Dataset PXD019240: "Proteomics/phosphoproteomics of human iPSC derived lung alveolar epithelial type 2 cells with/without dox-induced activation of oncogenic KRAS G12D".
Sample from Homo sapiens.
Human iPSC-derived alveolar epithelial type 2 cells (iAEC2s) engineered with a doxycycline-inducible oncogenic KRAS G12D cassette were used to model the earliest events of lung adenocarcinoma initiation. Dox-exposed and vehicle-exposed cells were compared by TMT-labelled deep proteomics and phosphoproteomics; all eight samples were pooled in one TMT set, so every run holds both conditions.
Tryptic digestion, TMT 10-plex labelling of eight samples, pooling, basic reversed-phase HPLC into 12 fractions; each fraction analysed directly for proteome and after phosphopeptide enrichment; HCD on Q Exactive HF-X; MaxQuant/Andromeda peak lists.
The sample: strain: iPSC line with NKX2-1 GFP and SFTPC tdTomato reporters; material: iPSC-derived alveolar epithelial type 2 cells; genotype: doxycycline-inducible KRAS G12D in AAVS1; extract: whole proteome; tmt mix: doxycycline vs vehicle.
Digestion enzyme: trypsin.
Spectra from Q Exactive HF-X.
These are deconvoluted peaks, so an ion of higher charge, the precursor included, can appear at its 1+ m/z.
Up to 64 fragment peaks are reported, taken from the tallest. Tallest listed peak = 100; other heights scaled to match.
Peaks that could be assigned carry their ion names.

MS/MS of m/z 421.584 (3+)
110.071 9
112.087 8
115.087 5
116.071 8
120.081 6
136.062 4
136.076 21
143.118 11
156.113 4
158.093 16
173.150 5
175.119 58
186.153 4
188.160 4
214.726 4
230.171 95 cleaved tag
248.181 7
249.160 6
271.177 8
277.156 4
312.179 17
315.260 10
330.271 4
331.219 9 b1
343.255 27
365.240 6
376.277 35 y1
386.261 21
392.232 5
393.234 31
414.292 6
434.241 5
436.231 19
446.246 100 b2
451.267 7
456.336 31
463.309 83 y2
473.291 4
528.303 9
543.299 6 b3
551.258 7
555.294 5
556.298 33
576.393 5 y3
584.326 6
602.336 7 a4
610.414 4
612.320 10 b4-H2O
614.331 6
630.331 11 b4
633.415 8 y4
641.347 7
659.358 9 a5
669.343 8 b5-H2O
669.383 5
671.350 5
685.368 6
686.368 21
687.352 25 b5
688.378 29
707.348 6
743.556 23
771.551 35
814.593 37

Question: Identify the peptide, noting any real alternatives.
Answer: (+229.16)-TDPSGLSK(+229.16) - very strong

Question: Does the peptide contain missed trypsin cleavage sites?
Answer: Missed sites: 0.

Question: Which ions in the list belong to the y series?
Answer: y1, y2, y3 and y4.

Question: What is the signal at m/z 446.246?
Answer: m/z 446.246 is due to b2, that is, the first 2 residues (TD), charge 1+.